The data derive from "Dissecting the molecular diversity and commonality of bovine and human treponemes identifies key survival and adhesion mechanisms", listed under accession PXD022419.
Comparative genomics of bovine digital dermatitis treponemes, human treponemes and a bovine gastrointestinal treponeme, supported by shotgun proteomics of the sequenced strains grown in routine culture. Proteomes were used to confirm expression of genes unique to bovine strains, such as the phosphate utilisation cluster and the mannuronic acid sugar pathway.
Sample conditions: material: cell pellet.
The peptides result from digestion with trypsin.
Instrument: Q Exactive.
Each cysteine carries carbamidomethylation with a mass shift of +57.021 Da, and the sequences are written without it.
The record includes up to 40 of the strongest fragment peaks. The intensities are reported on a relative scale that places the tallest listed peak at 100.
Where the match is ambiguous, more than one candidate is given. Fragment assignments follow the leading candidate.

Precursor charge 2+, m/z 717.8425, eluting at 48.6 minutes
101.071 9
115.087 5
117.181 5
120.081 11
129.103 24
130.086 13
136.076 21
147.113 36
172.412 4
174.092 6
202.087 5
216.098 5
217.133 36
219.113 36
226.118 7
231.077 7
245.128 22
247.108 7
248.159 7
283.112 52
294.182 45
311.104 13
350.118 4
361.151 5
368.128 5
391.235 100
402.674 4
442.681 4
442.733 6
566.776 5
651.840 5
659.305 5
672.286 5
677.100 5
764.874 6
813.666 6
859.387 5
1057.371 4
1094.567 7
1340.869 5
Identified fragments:
- 147.113: y1 +K
- 294.182: y2 +F
- 391.235: y3 +P
- 311.104: b2 +M(ox)Y
- 368.128: b3 +G
- 129.103: y1-H2O
- 130.086: y1-NH3
- 247.108: b2-CH4SO
- 350.118: b3-H2O
- 361.151: b4-CH4SO
- 283.112: a2
- 216.098: internal NT
- 217.133: internal PF-CO
- 245.128: internal PF
- 101.071: imm. Q
- 120.081: imm. F
- 136.076: imm. Y
Possible peptides:
1. M(ox)YGGQNTYIPFK, probability 90%
Modified residues: oxidation on M1 | Calculated monoisotopic mass: 1433.6649 Da | Error: +3.8 ppm | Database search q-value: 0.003 | Measured neutral mass: 1433.670 Da